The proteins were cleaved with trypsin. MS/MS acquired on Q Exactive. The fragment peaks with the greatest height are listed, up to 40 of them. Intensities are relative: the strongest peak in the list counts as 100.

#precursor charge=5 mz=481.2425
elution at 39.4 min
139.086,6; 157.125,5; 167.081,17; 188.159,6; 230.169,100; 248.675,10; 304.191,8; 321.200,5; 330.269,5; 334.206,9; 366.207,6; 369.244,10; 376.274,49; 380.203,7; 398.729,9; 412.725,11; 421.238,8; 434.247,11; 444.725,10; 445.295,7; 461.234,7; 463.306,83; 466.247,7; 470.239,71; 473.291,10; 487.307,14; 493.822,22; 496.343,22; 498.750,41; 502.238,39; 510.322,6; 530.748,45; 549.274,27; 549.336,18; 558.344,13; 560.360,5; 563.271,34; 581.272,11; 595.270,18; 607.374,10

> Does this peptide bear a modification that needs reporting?
Modified: yes (a TMT 6/10/11-plex tag on the N-terminus, oxidation on M3, a TMT 6/10/11-plex tag on K10, phosphorylation on S11 and a TMT 6/10/11-plex tag on K14).

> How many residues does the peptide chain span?
A total of 14 residues.

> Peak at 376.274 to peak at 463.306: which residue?
Gap 87.032: serine (S), residue mass 87.032.

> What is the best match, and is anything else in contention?
[+229.1629]-RPM[+15.9949]EEDGEEK[+229.1629]S[+79.9663]PSK[+229.1629]
Estimated confidence: 98%
Runners-up: -

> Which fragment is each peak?
intact tag: 230.169
y1: 376.274
b4^2+: 380.203
b5^2+: 444.725
y2-18: 445.295
y2: 463.306
y5-98^2+: 493.822
b6^2+: 502.238
b7^2+: 530.748
y6-98^2+: 558.344
y3: 560.360
b8^2+: 595.270

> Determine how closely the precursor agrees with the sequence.
The calculated m/z equals 481.2434; accordingly, the error equals -1.8 ppm.